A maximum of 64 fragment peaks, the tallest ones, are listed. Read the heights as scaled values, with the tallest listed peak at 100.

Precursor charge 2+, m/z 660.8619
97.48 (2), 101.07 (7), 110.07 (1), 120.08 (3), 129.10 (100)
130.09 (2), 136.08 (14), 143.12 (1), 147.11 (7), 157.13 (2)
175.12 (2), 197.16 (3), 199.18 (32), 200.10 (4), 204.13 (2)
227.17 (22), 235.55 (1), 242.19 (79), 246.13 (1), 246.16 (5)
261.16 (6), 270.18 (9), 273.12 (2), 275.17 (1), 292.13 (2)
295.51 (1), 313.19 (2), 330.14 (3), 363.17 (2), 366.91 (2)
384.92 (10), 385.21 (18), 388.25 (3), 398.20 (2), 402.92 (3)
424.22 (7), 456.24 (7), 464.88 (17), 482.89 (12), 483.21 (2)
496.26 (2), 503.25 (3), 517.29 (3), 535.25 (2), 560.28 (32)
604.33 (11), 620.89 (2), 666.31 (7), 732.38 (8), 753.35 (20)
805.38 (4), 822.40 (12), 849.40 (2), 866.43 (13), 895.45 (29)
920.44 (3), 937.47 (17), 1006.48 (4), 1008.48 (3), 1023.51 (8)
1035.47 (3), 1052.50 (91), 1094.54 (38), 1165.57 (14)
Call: LLAQYQSELQK (confidence 99%)
Modified residues: none; Monoisotopic mass: 1319.7085 Da; Error: +0.6 ppm; Cleavages seen: 9 of 10; Source protein: Uncharacterized protein (GSPATT00020163001, A0DTW3); Residues: 185-195
Fragment assignments:
- y1, 147.11
- y2, 275.17
- y3, 388.25
- y4, 517.29
- y5, 604.33
- y6, 732.38
- y7, 895.45
- y8, 1023.51
- y9, 1094.54
- b2, 227.17
- y1-H2O, 129.10
- y1-NH3, 130.09
- y8-NH3, 1006.48
- y8-H2O++, 503.25
- a2, 199.18
- internal LAQ, 313.19
- internal AQY, 363.17
- immonium Q, 101.07
- immonium Y, 136.08

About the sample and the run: The sample analysed here came from Paramecium tetraurelia. Protein digestion was performed with trypsin. The mass spectrometer used for acquisition was timsTOF Pro 2.